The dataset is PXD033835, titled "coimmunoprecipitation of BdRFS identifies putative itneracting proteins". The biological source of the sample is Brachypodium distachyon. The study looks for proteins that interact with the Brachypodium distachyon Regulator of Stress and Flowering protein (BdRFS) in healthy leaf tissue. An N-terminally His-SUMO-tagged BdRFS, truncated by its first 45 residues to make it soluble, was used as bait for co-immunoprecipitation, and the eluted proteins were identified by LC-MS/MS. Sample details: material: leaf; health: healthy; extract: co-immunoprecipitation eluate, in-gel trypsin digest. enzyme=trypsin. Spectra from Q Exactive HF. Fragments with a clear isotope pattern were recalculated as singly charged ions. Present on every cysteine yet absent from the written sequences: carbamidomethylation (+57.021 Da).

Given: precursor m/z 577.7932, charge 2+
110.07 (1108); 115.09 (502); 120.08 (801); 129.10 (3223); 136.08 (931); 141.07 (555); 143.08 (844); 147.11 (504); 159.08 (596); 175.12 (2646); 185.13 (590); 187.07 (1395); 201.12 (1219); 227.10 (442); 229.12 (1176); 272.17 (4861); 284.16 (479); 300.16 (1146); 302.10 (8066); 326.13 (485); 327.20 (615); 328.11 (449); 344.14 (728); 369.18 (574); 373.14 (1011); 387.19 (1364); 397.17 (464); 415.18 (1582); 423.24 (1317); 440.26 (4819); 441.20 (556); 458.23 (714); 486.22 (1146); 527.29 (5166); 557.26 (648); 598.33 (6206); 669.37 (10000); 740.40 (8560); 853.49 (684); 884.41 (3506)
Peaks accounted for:
175.12,y1
440.26,y4
527.29,y5
598.33,y6
669.37,y7
740.40,y8
853.49,y9
187.07,b2
302.10,b3
415.18,b4
486.22,b5
557.26,b6
423.24,y4-NH3
397.17,b4-H2O
159.08,a2
387.19,a4
458.23,a5
115.09,int AA-CO
143.08,int AA
185.13,int LA
201.12,int DL-CO
229.12,int DL
300.16,int DLA
344.14,int DDL
Peptide candidates:
1. ADDLAAASPPAR: high, 99%
Chemical formula: C48H79N15O18
Mass error: -0.8 ppm
Bonds covered: 8 of 11
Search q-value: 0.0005
From protein: Uncharacterized protein (LOC100833314, I1IJL2)
Taxon: Brachypodium distachyon
Neutral mass: 1153.572 Da